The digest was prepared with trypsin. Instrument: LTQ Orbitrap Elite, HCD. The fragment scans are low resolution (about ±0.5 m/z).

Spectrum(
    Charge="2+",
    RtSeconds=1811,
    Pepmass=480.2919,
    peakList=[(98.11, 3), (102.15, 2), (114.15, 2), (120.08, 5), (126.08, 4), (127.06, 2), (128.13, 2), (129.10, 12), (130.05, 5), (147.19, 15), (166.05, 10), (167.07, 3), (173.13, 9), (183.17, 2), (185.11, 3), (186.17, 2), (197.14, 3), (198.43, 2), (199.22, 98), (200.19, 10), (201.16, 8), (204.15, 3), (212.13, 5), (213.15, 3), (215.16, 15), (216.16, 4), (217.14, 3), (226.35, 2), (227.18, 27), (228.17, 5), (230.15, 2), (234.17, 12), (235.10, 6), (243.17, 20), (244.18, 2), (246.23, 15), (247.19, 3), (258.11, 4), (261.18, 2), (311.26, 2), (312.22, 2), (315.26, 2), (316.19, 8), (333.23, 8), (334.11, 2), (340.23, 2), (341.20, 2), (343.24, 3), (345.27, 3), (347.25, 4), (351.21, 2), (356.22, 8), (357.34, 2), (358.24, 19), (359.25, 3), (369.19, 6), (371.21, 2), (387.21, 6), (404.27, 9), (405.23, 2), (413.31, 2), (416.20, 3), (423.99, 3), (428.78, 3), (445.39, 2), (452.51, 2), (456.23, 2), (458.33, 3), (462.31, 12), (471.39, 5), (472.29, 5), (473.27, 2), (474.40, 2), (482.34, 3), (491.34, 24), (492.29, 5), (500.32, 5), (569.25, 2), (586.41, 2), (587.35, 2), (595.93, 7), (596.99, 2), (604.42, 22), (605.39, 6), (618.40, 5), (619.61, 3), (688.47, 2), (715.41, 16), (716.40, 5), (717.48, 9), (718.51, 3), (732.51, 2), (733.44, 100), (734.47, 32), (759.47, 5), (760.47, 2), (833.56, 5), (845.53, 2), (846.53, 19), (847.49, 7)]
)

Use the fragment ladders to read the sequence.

The precursor is at m/z 480.2919, its charge is 2+, and its neutral mass is 958.569 Da.

y ladder, read from the C-terminal end, beginning with water plus a proton (19.018):
y1 147.19: +128.17 = K/Q
y2 234.17: +86.98 = S
y3 347.25: +113.08 = L/I
y4 404.27: +57.02 = G
y5 491.34: +87.07 = S
y6 604.42: +113.08 = L/I
y7 733.44: +129.02 = E
y8 846.53: +113.09 = L/I
Last y ion to MH+: 113.05 = L/I

The b ions, taken from the N-terminus, build up from a proton (1.007):
b2 227.18: +226.17 = possibly E + P, or L/I + L/I
b3 356.22: +129.04 = E

The assignment is LIEISGLSK, and calculation gives its mass as 958.570 Da. Note that the steps do not separate L from I or K from Q.

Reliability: firm
Identified fragments: 129.10 = y(1)-H2O, 147.19 = y(1), 199.22 = a(2), 227.18 = b(2), 234.17 = y(2), 246.23 = y(5)++, 347.25 = y(3), 356.22 = b(3), 357.34 = b(3) isotope, 358.24 = y(7)-H2O++, 387.21 = y(4)-NH3, 404.27 = y(4), 405.23 = y(4) isotope, 491.34 = y(5), 492.29 = y(5) isotope, 586.41 = y(6)-H2O, 587.35 = y(6)-NH3, 604.42 = y(6), 605.39 = y(6) isotope, 715.41 = y(7)-H2O, 733.44 = y(7), 734.47 = y(7) isotope, 846.53 = y(8), 847.49 = y(8) isotope